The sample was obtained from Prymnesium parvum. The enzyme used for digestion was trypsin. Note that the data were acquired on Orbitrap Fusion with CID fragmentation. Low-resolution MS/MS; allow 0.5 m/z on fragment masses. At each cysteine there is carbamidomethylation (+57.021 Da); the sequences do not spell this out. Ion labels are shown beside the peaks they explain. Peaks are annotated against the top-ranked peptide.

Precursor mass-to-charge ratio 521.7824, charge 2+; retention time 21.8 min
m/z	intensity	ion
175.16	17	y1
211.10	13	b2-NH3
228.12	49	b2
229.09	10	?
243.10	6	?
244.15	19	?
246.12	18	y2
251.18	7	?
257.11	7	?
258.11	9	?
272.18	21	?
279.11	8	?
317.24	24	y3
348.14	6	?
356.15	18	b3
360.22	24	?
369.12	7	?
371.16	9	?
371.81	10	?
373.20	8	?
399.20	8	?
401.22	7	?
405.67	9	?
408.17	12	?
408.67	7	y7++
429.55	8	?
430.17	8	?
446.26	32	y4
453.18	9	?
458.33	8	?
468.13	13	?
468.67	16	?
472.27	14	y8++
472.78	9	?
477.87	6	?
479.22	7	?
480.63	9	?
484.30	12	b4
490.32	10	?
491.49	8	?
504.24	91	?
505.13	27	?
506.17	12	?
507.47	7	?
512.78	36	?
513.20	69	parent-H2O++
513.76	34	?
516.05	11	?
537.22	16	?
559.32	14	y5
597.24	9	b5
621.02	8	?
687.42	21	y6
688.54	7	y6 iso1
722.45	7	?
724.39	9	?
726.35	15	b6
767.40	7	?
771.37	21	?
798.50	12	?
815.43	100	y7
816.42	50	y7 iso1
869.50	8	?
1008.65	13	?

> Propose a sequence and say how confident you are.
VQQQLEAAR
Chance of being right: 99%

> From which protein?
GRIP domain-containing protein (AB1Y20_013813, A0AB34IFH3), residues 1171 to 1179.